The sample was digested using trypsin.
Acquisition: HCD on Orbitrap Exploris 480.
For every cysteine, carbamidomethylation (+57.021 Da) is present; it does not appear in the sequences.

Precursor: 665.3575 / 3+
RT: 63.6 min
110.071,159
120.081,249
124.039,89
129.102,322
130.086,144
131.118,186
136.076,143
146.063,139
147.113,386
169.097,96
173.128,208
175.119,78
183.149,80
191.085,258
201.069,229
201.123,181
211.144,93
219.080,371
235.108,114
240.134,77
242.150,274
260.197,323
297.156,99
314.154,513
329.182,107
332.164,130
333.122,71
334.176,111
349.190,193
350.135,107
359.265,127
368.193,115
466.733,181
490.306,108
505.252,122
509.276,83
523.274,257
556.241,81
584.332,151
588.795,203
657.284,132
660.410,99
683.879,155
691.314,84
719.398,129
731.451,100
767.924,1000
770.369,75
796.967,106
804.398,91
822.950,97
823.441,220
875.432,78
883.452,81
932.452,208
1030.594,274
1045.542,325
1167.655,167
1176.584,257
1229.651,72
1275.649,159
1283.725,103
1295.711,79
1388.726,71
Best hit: MSLQPAAGAHGELAGIMVIK - 99%
Monoisotopic mass: 1993.0489 Da | Cleavages seen: 14 of 19 | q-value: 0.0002 | Precursor neutral mass: 1993.051 Da
Explained peaks: imm. H = 110.071; y_1-H2O = 129.102; y_1-NH3 = 130.086; y_1 = 147.113; internal PA = 169.097; internal SL-CO = 173.128; a_2 = 191.085; b_2-H2O = 201.069; internal SL = 201.123; b_2 = 219.080; internal PAA = 240.134; internal LQ = 242.150; y_2 = 260.197; internal QPA = 297.156; b_3-H2O = 314.154; internal SLQ = 329.182; b_3 = 332.164; y_3 = 359.265; internal QPAA = 368.193; y_4 = 490.306; internal PAAGAH = 505.252; y_11^2 = 584.332; y_6 = 660.410; y_14^2 = 683.879; y_15^2 = 719.398; y_7 = 731.451; y_16^2 = 767.924; y_17-H2O^2 = 822.950; y_17-NH3^2 = 823.441; y_10 = 1030.594; y_11 = 1167.655; y_13 = 1295.711